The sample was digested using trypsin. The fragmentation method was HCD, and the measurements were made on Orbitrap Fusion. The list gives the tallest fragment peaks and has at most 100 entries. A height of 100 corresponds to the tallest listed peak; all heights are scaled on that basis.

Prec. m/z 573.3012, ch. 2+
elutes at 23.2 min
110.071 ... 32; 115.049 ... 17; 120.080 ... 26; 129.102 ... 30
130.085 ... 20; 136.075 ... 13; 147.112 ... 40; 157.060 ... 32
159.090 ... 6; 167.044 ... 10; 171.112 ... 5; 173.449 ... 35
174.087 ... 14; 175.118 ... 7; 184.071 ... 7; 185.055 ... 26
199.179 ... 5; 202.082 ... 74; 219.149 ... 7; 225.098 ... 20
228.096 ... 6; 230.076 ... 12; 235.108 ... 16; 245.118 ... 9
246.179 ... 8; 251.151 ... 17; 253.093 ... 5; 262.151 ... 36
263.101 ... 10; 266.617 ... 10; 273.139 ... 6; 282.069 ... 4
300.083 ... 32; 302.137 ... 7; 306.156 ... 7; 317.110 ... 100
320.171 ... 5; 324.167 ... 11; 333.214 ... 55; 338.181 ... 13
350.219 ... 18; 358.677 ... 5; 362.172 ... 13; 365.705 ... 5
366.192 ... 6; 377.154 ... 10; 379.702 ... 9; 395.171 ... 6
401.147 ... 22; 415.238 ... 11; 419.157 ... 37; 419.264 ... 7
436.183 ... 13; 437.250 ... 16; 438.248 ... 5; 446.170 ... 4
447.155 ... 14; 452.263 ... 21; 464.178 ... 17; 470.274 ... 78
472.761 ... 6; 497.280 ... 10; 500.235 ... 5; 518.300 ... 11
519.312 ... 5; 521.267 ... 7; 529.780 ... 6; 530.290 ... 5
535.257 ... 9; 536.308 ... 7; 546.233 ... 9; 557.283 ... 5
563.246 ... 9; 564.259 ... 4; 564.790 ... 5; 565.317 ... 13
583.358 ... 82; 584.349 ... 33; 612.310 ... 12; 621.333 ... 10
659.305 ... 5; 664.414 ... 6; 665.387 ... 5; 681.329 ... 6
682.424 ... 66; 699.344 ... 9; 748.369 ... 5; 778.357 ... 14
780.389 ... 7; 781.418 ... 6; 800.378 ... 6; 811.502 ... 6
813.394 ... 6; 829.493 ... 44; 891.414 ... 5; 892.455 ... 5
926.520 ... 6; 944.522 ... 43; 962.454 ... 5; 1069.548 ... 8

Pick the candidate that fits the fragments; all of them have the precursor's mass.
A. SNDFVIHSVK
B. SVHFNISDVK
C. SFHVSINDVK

Option A: SNDFVIHSVK. Matching b and y ions: 15 for A, 5 for B and 5 for C.

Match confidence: confident, 99%
Fragment matches: 110.071 = H immonium, 120.080 = F immonium, 129.102 = y1-18, 130.085 = y1-17, 147.112 = y1, 174.087 = a2, 184.071 = b2-18, 185.055 = b2-17, 202.082 = b2, 225.098 = int(HS), 230.076 = int(ND), 235.108 = int(DF-28), 246.179 = y2, 251.151 = int(IH), 263.101 = int(DF), 300.083 = b3-17, 306.156 = int(HSV-18), 317.110 = b3, 320.171 = int(IHS-18), 324.167 = int(HSV), 333.214 = y3, 338.181 = int(IHS), 350.219 = int(VIH), 362.172 = int(DFV), 436.183 = a4, 437.250 = int(VIHS), 446.170 = b4-18, 447.155 = b4-17, 452.263 = y4-18, 464.178 = b4, 470.274 = y4, 472.761 = y8(2+), 521.267 = y9-17(2+), 529.780 = y9(2+), 563.246 = b5, 564.790 = prec-17(2+), 583.358 = y5, 659.305 = b6-17, 664.414 = y6-18, 682.424 = y6, 813.394 = b7, 829.493 = y7, 926.520 = y8-18, 944.522 = y8